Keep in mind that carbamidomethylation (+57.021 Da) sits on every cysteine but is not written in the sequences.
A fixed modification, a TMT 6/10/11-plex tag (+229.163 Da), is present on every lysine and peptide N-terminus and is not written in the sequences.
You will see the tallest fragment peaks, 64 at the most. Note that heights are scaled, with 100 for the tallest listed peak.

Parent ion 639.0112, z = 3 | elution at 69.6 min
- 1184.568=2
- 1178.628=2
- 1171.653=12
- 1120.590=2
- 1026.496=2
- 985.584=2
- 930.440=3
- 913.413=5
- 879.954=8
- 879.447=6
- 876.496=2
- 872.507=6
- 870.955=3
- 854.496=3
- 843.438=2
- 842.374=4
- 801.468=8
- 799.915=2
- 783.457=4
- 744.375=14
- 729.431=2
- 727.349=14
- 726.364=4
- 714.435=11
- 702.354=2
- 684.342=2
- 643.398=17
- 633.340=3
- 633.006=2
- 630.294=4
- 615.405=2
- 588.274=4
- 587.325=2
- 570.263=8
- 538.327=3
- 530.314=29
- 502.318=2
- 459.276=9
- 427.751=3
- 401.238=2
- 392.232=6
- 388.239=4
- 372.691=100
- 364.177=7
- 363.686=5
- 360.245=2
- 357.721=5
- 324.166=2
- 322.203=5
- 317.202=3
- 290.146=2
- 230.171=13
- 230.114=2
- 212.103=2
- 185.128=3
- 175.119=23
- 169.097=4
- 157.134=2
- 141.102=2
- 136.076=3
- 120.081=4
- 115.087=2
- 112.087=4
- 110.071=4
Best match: SAAAIASALADPSNRDR, firm, 99%
Chemical formula: C76[13C]4H136N25[15N]O28 | Monoisotopic mass: 1914.0122 Da | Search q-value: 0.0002 | Source protein: D-alanine--D-alanine ligase (ddl, Q31KL4) | Protein positions: 23-39 | Taxon: Synechococcus elongatus
Fragment annotation:
- 1184.568=2 y11-NH3
- 1178.628=2 ?
- 1171.653=12 b11
- 1120.590=2 ?
- 1026.496=2 y9-NH3
- 985.584=2 b9
- 930.440=3 y8
- 913.413=5 y8-NH3
- 879.954=8 ?
- 879.447=6 ?
- 876.496=2 ?
- 872.507=6 b8
- 870.955=3 b16++
- 854.496=3 b8-H2O
- 843.438=2 ?
- 842.374=4 y7-NH3
- 801.468=8 b7
- 799.915=2 y16++
- 783.457=4 b7-H2O
- 744.375=14 y6
- 729.431=2 ?
- 727.349=14 y6-NH3
- 726.364=4 y6-H2O
- 714.435=11 b6
- 702.354=2 ?
- 684.342=2 ?
- 643.398=17 b5
- 633.340=3 parent-NH3+++
- 633.006=2 parent-H2O+++
- 630.294=4 y5-NH3
- 615.405=2 a5
- 588.274=4 ?
- 587.325=2 ?
- 570.263=8 int PSNRD
- 538.327=3 ?
- 530.314=29 b4
- 502.318=2 a4
- 459.276=9 b3
- 427.751=3 ?
- 401.238=2 ?
- 392.232=6 ?
- 388.239=4 b2
- 372.691=100 y6++
- 364.177=7 y6-NH3++
- 363.686=5 y6-H2O++
- 360.245=2 a2
- 357.721=5 ?
- 324.166=2 y5++
- 322.203=5 ?
- 317.202=3 b1
- 290.146=2 y2
- 230.171=13 whole tag
- 230.114=2 int ASA
- 212.103=2 int ASA-H2O
- 185.128=3 int AI
- 175.119=23 y1
- 169.097=4 ?
- 157.134=2 int AI-CO
- 141.102=2 ?
- 136.076=3 ?
- 120.081=4 ?
- 115.087=2 ?
- 112.087=4 Imm-R-NH3
- 110.071=4 ?

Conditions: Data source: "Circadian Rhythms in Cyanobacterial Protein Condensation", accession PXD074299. The sample comes from Synechococcus elongatus PCC 7942 = FACHB-805. Recorded for this sample: strain: PCC 7942; time: dawn; extract: soluble supernatant fraction. Enzyme: trypsin. Note that the data were acquired on Orbitrap Fusion Lumos with HCD fragmentation.